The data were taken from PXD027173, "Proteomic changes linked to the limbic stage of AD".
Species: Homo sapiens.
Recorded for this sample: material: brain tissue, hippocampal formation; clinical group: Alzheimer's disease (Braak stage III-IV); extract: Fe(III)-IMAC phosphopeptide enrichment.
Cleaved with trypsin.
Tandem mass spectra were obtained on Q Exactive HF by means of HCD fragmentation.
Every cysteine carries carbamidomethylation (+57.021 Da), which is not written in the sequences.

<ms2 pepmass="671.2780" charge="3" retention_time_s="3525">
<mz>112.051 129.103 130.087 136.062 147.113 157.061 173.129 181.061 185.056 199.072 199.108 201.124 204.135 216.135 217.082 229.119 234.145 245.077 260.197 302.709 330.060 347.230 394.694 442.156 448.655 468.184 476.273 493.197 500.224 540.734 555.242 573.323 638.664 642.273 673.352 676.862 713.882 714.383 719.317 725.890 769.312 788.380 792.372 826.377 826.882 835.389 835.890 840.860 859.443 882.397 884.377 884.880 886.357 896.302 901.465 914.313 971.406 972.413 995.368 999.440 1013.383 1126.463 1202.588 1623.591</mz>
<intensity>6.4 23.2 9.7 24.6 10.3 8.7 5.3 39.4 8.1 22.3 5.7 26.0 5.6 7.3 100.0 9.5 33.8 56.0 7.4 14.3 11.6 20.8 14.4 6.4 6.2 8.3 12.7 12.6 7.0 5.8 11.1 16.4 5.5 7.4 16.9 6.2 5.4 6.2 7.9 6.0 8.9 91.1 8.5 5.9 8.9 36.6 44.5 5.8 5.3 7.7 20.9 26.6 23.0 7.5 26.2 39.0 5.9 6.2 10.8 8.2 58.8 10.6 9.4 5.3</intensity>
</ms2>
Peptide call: DESNEHSDVIDS[Phospho]QELSK, secure, 99%
Error: +3.3 ppm | Intensity explained: 73% | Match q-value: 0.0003 | Protein match: Osteopontin (SPP1, P10451) | Location: 252-268 | Organism: Homo sapiens | Order not fixed by the main ion series: D1-E2, N4-E5, H6-D8, D11-Q13
What each peak is: {"y1-H2O": 129.103, "y1-NH3": 130.087, "y1": 147.113, "internal LS-CO": 173.129, "internal LS": 201.124, "y2-H2O": 216.135, "a2": 217.082, "internal ID": 229.119, "y2": 234.145, "b2": 245.077, "y3": 347.230, "y7-H3PO4²⁺": 394.694, "b8-H2O²⁺": 448.655, "internal SNEH": 468.184, "y4": 476.273, "y8²⁺": 500.224, "y11-NH3²⁺": 642.273, "y6-H3PO4": 673.352, "y12²⁺": 719.317, "y7-H3PO4": 788.380, "y15-H3PO4²⁺": 835.389, "y15-H3PO4²⁺ 13C": 835.890, "y14²⁺": 840.860, "y15²⁺": 884.377, "y15²⁺ 13C": 884.880, "y7": 886.357, "b8-H2O": 896.302, "y8-H3PO4": 901.465, "b8": 914.313, "b9-H2O": 995.368, "y8": 999.440, "b9": 1013.383, "b10": 1126.463, "y11-H3PO4": 1202.588}